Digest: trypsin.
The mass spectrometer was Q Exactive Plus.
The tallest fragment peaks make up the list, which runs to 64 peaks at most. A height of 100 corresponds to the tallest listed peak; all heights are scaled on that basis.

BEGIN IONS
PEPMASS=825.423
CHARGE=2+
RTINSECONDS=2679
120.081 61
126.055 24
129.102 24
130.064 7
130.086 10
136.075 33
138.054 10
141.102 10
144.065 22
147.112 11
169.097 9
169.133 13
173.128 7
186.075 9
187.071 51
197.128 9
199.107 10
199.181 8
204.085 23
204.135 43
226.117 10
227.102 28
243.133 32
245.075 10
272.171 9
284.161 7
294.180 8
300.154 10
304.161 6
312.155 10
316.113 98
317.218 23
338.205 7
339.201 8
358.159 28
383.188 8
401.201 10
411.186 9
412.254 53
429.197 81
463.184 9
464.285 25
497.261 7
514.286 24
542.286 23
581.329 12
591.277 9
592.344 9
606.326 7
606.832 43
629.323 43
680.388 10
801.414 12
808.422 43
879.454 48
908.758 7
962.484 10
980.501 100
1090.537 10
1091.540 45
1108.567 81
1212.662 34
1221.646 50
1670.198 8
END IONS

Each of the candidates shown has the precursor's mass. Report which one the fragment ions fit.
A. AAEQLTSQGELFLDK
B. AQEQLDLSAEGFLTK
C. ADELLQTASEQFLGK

Option C, ADELLQTASEQFLGK. Totals of matched b and y ions: 1 for A, 1 for B and 14 for C.

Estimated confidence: 99%
Identified fragments:
120.081 → immonium F
129.102 → y1-H2O
130.086 → y1-NH3
147.112 → y1
187.071 → b2
204.135 → y2
243.133 → internal-EL
245.075 → internal-DE
316.113 → b3
317.218 → y3
358.159 → internal-DEL
401.201 → a4
411.186 → b4-H2O
429.197 → b4
464.285 → y4
514.286 → a5
542.286 → b5
592.344 → y5
808.422 → y7
879.454 → y8
962.484 → y9-H2O
980.501 → y9
1091.540 → y10-NH3
1108.567 → y10
1221.646 → y11